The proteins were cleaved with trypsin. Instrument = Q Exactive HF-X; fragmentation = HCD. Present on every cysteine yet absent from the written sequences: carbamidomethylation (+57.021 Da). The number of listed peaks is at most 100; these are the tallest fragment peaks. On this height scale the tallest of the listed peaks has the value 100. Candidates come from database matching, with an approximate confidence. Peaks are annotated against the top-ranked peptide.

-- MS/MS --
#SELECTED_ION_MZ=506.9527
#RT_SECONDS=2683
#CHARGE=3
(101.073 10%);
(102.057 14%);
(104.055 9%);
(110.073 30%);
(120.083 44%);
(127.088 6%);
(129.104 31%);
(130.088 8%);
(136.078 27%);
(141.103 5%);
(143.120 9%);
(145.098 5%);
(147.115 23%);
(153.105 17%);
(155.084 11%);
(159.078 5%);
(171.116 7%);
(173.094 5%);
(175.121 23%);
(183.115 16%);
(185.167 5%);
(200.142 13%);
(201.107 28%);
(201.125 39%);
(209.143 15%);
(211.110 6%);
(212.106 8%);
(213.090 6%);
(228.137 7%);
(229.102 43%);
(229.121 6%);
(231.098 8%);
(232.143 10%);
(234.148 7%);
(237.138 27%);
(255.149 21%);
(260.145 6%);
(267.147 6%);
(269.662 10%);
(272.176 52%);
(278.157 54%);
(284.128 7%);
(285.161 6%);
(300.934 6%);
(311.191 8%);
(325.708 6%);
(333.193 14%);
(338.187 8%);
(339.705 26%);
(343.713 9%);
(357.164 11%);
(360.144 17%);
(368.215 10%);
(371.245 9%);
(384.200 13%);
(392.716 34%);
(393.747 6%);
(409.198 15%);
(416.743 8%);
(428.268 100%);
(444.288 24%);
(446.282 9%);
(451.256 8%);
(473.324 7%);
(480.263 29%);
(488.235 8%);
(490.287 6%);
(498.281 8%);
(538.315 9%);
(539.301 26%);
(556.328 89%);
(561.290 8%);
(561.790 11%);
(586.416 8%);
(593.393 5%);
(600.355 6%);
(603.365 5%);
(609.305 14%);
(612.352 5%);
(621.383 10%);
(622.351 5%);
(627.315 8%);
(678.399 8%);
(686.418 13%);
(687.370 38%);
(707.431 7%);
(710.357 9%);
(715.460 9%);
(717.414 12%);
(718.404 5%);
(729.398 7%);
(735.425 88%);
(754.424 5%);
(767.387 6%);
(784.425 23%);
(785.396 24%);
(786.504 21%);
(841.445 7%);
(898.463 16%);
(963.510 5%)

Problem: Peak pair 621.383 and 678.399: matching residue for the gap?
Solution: That is a gap of 57.016, so it matches glycine (G) (residue mass 57.021).

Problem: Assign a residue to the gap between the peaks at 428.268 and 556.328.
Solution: Observed difference: 128.060. Matching residue: glutamine (Q). Residue mass: 128.059.

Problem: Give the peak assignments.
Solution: y1 +R 175.12, y2 +P 272.18, y3 +V 371.25, y4 +G 428.27, y5 +Q 556.33, y6 +M 687.37, y7 +P 784.43, y7++ 392.72, y8 +G 841.45, y9 +G 898.46, b2 +HV 237.14, b3 +T 338.19, b6 +IGL 621.38, b6++ 311.19, b7 +G 678.40, b7++ 339.71, b8 +G 735.43, b8++ 368.22, b9++ +P 416.74, y2-NH3 255.15, y5-NH3 539.30, y7-NH3++ 384.20, b5-H2O 490.29, b6-H2O 603.37, b8-H2O 717.41, a2 209.14, a8 707.43, internal GP-CO 127.09, internal IG-CO 143.12, internal GP 155.08, internal IG 171.12, internal VT-H2O 183.12, internal PM-CO 201.11, internal VT 201.13, internal GGP 212.11, internal GLG 228.14, internal PM 229.10, internal QGV 285.16, internal PMQ 357.16, Imm-Q 101.07, Imm-M 104.06, Imm-H 110.07

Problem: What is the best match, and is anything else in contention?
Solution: HVTIGLGGPMQGVPR 0.99